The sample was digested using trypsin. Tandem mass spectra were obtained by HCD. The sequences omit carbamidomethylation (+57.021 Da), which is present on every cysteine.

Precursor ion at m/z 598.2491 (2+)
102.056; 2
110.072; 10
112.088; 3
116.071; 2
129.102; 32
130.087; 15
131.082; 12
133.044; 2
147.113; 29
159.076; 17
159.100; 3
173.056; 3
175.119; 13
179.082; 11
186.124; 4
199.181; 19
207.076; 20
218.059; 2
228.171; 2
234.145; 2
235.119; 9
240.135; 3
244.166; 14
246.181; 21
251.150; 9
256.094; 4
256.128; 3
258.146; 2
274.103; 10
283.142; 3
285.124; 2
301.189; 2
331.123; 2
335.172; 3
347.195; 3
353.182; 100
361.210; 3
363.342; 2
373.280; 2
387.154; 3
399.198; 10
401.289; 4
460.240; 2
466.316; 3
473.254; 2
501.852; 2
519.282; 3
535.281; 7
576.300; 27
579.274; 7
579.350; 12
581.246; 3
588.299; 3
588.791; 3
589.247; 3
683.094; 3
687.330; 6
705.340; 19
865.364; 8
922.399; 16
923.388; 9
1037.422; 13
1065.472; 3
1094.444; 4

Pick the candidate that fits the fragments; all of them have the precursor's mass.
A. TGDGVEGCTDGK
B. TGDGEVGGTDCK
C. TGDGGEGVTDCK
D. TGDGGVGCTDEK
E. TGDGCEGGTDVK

The answer is E, TGDGCEGGTDVK. Per candidate, the matched b and y ions number 8 for A, 8 for B, 8 for C, 8 for D and 13 for E.

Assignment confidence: very strong, 99%
Explained peaks:
y1: 147.113
y2: 246.181
y3: 361.210
y5: 519.282
y6: 576.300
y7: 705.340
y8: 865.364
y9: 922.399
y10: 1037.422
y11: 1094.444
b2: 159.076
b3: 274.103
b4: 331.123
y1-H2O: 129.102
y1-NH3: 130.087
y2-H2O: 228.171
y7-H2O: 687.330
b3-H2O: 256.094
a2: 131.082
precursor-H2O++: 589.247
immonium E: 102.056
immonium C(cam): 133.044